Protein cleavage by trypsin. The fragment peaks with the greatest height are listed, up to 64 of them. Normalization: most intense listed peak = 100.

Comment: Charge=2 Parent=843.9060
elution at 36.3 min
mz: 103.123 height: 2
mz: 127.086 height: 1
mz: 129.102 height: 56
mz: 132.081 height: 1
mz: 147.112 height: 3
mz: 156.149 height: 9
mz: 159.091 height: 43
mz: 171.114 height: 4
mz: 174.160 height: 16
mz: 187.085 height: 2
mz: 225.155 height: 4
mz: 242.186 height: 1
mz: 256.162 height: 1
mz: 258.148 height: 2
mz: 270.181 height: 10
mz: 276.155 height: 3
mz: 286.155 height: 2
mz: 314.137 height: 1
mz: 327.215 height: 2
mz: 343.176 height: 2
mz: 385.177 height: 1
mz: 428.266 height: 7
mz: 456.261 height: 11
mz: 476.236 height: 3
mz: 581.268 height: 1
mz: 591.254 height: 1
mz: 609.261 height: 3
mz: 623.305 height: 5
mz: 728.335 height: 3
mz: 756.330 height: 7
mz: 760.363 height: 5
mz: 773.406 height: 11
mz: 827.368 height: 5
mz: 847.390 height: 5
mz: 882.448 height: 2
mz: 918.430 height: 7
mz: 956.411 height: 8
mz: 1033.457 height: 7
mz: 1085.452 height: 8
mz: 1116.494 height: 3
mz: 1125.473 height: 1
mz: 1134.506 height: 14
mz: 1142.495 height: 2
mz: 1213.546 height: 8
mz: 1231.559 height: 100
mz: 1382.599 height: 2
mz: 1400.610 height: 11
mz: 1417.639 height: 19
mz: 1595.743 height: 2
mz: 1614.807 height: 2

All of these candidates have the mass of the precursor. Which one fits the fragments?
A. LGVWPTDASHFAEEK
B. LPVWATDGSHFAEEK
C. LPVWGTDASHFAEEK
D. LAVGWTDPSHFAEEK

A
How many b and y ions does each candidate match? 14 for A, 6 for B, 9 for C and 6 for D.

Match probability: 99%
Interpreted peaks: y1 = 147.11, y2 = 276.16, y4 = 476.24, y5 = 623.31, y6 = 760.36, y7 = 847.39, y8 = 918.43, y9 = 1033.46, y10 = 1134.51, y11 = 1231.56, y12 = 1417.64, b2 = 171.11, b3 = 270.18, b4 = 456.26, y1-H2O = 129.10, y2-H2O = 258.15, y10-H2O = 1116.49, y11-H2O = 1213.55, y12-NH3 = 1400.61, a3 = 242.19, a4 = 428.27, internal VW = 286.16, internal PTD = 314.14, internal GVW = 343.18, internal PTDASH = 609.26, W immonium = 159.09